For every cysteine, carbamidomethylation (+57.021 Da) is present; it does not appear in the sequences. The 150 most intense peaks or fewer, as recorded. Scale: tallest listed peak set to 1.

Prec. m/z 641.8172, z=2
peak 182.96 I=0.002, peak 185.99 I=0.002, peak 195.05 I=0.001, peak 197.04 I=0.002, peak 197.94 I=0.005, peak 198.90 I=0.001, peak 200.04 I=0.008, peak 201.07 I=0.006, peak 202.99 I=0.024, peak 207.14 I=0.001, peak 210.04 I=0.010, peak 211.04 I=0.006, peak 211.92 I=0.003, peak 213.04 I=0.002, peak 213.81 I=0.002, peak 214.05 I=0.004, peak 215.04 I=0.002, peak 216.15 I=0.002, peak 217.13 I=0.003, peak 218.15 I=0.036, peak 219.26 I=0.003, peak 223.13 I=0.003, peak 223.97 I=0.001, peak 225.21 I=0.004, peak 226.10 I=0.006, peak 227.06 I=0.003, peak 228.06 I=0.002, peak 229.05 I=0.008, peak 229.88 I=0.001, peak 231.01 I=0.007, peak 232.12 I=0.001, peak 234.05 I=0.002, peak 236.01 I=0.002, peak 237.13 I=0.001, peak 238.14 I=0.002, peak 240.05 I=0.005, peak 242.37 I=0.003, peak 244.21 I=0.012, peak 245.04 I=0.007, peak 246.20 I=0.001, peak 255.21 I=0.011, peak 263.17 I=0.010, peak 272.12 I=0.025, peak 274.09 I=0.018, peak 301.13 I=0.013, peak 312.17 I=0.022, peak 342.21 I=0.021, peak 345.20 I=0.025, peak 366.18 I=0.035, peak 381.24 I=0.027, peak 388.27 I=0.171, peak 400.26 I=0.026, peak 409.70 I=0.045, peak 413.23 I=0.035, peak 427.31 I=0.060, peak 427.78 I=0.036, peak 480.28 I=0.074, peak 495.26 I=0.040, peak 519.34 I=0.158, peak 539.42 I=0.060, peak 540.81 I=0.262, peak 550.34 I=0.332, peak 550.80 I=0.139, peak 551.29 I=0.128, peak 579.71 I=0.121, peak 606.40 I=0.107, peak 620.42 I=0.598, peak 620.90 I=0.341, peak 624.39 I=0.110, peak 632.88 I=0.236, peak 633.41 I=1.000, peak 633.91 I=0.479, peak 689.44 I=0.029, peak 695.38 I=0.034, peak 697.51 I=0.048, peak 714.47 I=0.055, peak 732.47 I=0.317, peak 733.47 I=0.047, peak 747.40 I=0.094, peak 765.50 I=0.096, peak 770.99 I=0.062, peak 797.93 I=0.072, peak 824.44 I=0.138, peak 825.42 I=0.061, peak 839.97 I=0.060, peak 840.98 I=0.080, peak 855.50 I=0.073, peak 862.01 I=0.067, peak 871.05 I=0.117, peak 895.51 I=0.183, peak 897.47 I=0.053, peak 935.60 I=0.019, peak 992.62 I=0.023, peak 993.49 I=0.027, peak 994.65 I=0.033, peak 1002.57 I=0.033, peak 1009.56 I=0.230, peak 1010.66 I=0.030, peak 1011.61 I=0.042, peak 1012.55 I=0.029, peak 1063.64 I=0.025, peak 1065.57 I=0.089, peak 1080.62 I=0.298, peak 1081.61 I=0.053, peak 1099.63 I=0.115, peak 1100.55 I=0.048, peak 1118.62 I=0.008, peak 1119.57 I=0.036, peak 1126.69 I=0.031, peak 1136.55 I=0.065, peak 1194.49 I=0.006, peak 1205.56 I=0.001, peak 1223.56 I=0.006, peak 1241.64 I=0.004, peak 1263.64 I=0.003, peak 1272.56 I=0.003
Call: AMANYNVMGLAK
Confidence in the match: 99%
Mods: none; Elemental formula: C55H91N15O16S2; Share of listed intensity explained: 33%; Bonds covered: 8 of 11; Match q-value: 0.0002; Protein: Enoyl-[acyl-carrier-protein] reductase [NADH] (BAE27_13270, A0A1E7YSB4); Species: Acidithiobacillus caldus; Neutral mass: 1281.620 Da
Fragment assignments: [(218.15, "y2+"), (519.34, "y5+"), (732.47, "y7+"), (895.51, "y8+"), (1009.56, "y9+"), (1080.62, "y10+"), (540.81, "y10++"), (606.40, "y11++"), (551.29, "b5+"), (1065.57, "b10+"), (1136.55, "b11+"), (714.47, "y7-H2O+"), (992.62, "y9-NH3+"), (1063.64, "y10-NH3+"), (747.40, "b7-NH3+"), (1119.57, "b11-NH3+"), (388.27, "b4+ or y4+"), (632.88, "parent-H2O++"), (733.47, "y7+ isotope"), (1010.66, "y9+ isotope"), (1081.61, "y10+ isotope")]

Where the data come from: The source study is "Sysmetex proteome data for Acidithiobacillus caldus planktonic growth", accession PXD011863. Sample: Acidithiobacillus caldus. Sample conditions: material: planktonic cells. Digest: trypsin. Instrument for these spectra: LTQ Orbitrap Elite. The fragment scans are low resolution (about ±0.5 m/z).